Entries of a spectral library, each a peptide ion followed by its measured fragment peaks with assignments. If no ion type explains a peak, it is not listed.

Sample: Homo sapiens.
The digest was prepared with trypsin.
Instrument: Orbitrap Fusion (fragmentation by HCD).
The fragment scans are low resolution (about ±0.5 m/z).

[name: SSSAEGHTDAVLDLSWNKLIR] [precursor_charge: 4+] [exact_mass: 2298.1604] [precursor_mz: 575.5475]
#Ion m/z,RA,label
1258.83,6,y(10)+ M+1
1257.77,8,y(10)+
1145.67,11,y(9)+ M+1
1144.69,18,y(9)+
1127.62,3,y(9)-NH3+
1030.66,7,y(8)+ M+1
1029.67,10,y(8)+
1019.73,4,y(18)++
919.71,20,y(16)++
917.59,21,y(7)+ M+1
916.57,38,y(7)+
891.12,11,y(15)++
830.56,13,y(6)+ M+1
829.54,27,y(6)+
822.69,30,y(14)++
738.29,20,y(20)+++
709.34,100,y(19)+++ or b(20)+++
680.31,45,y(18)+++
656.60,32,y(17)+++
643.46,25,y(5)+
629.41,23,y(10)++
613.59,25,y(16)+++
594.66,14,y(15)+++
573.08,25,y(9)++
515.31,26,y(8)++ or y(13)+++
458.90,23,y(7)++
420.34,7,y(10)+++
415.24,8,y(6)++
401.33,11,y(3)+
288.17,11,y(2)+
244.14,10,b(3)-H2O+
201.14,9,y(3)++
175.13,46,y(1)+ or b(2)+
159.07,21,W immonium
157.07,16,b(2)-H2O+ or y(1)-H2O+
147.10,40,a(2)+
//
Assignment confidence: very high, 99%

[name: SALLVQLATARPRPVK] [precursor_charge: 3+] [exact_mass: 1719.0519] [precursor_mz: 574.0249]
#Ion m/z,RA,label
1219.63,2,y(11)-NH3+
995.35,11,y(9)+
978.54,5,y(9)-NH3+
781.75,35,y(14)++
725.20,82,b(7)+ or y(13)++
668.70,100,y(12)++
619.02,50,y(11)++
555.00,18,y(10)++
498.14,8,y(9)++
462.90,8,y(8)++
385.28,6,b(4)+
357.15,6,a(4)+
272.20,18,b(3)+
246.15,8,y(2)+
159.01,15,b(2)+
131.05,15,a(2)+
//
Assignment confidence: very high, 99%

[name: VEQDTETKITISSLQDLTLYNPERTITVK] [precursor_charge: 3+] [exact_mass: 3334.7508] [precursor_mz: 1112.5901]
#Ion m/z,RA,label
1318.00,47,y(23)++
1220.72,33,y(10)+
1203.04,32,y(21)++
1146.86,80,y(20)++
1095.91,42,y(19)++
1039.95,60,y(18)++
1037.01,100,y(27)+++
955.89,27,y(25)+++
944.57,28,y(8)+ M+1
943.62,39,y(8)+
837.33,17,b(15)++
832.29,19,y(14)++
774.74,27,y(13)++
717.59,18,y(6)+
702.49,17,b(6)+
667.59,16,y(11)++
472.24,19,b(4)+
357.21,20,b(3)+
347.27,26,y(3)+
229.18,18,b(2)+
228.22,16,y(2)-H2O+
201.19,21,a(2)+
147.11,25,y(1)+
136.14,23,Y immonium
129.14,33,y(1)-H2O+
//
Assignment confidence: very high, 99%